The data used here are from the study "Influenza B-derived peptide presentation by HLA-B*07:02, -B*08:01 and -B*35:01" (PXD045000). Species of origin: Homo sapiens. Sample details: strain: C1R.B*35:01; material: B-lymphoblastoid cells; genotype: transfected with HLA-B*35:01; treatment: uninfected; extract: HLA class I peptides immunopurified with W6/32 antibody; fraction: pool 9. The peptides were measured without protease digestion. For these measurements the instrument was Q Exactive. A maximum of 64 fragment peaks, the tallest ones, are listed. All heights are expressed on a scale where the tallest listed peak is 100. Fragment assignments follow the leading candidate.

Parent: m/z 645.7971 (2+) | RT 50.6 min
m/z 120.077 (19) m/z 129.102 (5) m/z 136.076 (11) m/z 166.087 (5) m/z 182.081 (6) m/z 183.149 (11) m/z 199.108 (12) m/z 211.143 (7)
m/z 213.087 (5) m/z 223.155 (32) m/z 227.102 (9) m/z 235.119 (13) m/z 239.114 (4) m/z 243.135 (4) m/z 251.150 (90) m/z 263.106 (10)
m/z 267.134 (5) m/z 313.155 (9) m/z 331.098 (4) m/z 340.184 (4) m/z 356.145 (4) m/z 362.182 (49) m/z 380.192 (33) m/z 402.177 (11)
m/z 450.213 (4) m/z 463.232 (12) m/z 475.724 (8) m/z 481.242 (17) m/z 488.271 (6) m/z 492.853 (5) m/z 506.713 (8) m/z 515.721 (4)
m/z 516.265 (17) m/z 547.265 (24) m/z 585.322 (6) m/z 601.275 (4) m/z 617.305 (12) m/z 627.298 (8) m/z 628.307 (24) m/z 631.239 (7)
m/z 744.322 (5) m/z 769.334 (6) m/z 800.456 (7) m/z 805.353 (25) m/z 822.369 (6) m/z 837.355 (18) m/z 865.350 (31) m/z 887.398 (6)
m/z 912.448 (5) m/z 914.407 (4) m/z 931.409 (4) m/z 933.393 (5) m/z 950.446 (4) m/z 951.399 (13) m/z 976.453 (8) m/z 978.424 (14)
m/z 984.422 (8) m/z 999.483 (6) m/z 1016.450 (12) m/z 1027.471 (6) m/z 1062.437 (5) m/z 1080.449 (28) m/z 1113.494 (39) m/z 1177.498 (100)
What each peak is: 166.087 is y1 +F, 313.155 is y2 +F, 450.213 is y3 +H, 547.265 is y4 +P, 822.369 is y6 +M[Oxidation]Q, 951.399 is y7 +E, 1080.449 is y8 +E, 1177.498 is y9 +P, 211.143 is b2 +LP, 340.184 is b3 +E, 744.322 is b6 +EM[Oxidation]Q, 978.424 is b8 +PH, 887.398 is y7-CH4SO, 933.393 is y7-H2O, 1016.450 is y8-CH4SO, 1062.437 is y8-H2O, 1113.494 is y9-CH4SO, 183.149 is a2, 356.145 is int PEE, 631.239 is int PEEM[Oxidation]Q
Rank 1: LPEEM[Oxidation]QPHFF [almost certain]
Molecular formula: C60H83N13O17S | Monoisotopic mass: 1289.5751 Da | Mass error: +3.6 ppm | Share of listed intensity explained: 34% | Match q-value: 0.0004